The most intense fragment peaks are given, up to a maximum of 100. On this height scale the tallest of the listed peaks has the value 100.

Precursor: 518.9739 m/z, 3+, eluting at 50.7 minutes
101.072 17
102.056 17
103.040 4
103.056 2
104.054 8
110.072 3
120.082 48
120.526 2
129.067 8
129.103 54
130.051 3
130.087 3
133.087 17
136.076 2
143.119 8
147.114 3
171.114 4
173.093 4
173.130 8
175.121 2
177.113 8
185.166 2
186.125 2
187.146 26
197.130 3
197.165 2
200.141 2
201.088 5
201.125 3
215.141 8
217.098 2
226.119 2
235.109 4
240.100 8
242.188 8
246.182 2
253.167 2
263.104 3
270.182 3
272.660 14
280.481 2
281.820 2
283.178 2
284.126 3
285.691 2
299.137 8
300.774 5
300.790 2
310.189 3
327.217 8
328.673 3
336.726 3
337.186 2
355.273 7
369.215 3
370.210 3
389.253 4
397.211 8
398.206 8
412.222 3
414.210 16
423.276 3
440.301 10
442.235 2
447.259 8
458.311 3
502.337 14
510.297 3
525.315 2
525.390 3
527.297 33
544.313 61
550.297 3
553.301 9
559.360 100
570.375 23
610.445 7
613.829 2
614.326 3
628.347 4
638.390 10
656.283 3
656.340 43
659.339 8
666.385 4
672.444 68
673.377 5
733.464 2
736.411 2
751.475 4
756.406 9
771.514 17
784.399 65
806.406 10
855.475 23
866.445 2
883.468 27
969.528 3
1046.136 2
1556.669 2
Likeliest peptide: RQELEQVLGIRLT
How sure: 0.99
Calculated mass: 1553.8889 Da; Precursor error: +7.0 ppm; Cleavages seen: 8 of 12; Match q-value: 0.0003; Taxon: Homo sapiens; Stretches of unproven order: R1-E3, R11-T13
Ions assigned: 101.072 imm. Q, 102.056 y1-H2O, 143.119 LG-CO internal, 171.114 LG internal, 186.125 y3-H2O^2, 215.141 y2-H2O, 270.182 VLG internal, 327.217 GIR internal, 328.673 b5^2, 336.726 y6^2, 389.253 y3, 414.210 b3, 440.301 LGIR internal, 442.235 b7^2, 502.337 y4, 527.297 b4, 559.360 y5, 628.347 a5, 656.340 b5, 672.444 y6, 756.406 a6, 771.514 y7, 784.399 b6, 855.475 a7, 866.445 b7-NH3, 883.468 b7
Further peaks fit a co-eluting peptide: LKIPEGLFDPSNVK/3 at m/z 519.63, with 147.114 y1, 242.188 b2, 246.182 y2, 355.273 b3, 447.259 y4, 544.313 y5, 638.390 b6, 659.339 y6, 751.475 b7, 806.406 y7

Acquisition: Species of origin: Homo sapiens. Experimental condition: treatment: BRG1 immunoprecipitation; extract: chromatin-bound proteins (RIME); method: Q Exactive HF, data-dependent MS2, label-free. The digesting enzyme was trypsin. Fragmented by HCD.